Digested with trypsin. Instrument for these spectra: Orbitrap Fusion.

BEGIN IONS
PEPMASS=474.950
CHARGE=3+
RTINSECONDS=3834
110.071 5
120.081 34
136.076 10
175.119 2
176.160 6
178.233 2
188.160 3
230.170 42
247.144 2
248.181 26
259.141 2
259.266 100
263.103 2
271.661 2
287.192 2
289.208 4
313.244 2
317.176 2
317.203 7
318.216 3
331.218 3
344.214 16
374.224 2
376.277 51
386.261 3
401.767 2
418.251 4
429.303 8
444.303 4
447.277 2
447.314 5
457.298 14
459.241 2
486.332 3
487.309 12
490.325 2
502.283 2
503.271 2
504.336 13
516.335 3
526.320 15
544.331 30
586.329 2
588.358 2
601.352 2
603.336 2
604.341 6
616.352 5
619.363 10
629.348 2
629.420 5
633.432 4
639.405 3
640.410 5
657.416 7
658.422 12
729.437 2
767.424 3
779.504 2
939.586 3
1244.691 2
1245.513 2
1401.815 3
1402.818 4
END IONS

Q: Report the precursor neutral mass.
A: Computed: 1421.828 Da. Method: (m/z − 1.00728) × 3.

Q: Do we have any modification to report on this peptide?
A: Yes, list a TMT 6/10/11-plex tag on the N-terminus and a TMT 6/10/11-plex tag on K8.

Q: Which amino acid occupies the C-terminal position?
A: K = lysine.

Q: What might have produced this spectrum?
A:
  [TMT6plex]-NISLFDQK[TMT6plex] (99%)

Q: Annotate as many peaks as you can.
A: imm. F at 120.08, tag ion at 230.17, int FD at 263.10, b1 at 344.21, y1 at 376.28, a2 at 429.30, b2 at 457.30, y2-NH3 at 487.31, y2 at 504.34, a3 at 516.34, b3-H2O at 526.32, b3 at 544.33, y3-H2O at 601.35, y3 at 619.36, a4 at 629.42, b4-H2O at 639.41, b4 at 657.42

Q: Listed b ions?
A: b1, b2, b3 and b4.

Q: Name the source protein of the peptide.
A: N-acetylmuramyl-L-alanine amidase (amiE, O05213), residues 331 to 338.

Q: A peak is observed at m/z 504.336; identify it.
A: Peak at m/z 504.336, assigned y2: the last 2 residues (QK), charge 1+.